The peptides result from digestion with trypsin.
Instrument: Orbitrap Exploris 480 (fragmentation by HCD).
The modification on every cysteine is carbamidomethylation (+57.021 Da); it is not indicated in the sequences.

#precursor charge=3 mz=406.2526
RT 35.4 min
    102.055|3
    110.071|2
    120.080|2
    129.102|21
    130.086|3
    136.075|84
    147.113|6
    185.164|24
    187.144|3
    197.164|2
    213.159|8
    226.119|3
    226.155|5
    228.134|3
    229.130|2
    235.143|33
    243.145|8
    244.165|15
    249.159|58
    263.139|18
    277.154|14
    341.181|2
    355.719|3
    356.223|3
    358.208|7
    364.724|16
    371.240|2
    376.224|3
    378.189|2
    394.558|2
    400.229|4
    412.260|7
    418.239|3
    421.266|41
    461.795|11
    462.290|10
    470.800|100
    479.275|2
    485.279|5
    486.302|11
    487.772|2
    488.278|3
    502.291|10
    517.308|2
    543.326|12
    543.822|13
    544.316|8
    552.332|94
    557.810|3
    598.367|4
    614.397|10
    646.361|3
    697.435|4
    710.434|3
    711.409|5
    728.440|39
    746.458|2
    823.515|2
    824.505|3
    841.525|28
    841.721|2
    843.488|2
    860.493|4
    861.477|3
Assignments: y1 (147.113), y2 (244.165), y3 (358.208), y4 (486.302), y5 (614.397), y6 (728.440), y6++ (364.724), y7 (841.525), y7++ (421.266), y8++ (470.800), y9++ (552.332), b2 (277.154), b3 (376.224), y1-H2O (129.102), y1-NH3 (130.086), y2-H2O (226.155), y3-NH3 (341.181), y4-NH3++ (235.143), y6-NH3 (711.409), y7-NH3 (824.505), y8-NH3++ (462.290), y9-NH3++ (543.822), a2 (249.159), VI-CO internal (185.164), VI internal (213.159), IN internal (228.134), NK internal (243.145), YV internal (263.139), NKK internal (371.240), NKKN internal (485.279), Y immonium (136.075)
Assignment: LYVINKKNPK
ID confidence: 99%
Lower-ranked matches: none found
Modified residues: none; Molecular formula: C57H97N15O14; Calculated monoisotopic mass: 1215.7339 Da; Explained intensity: 85%; Bonds covered: 9 of 9; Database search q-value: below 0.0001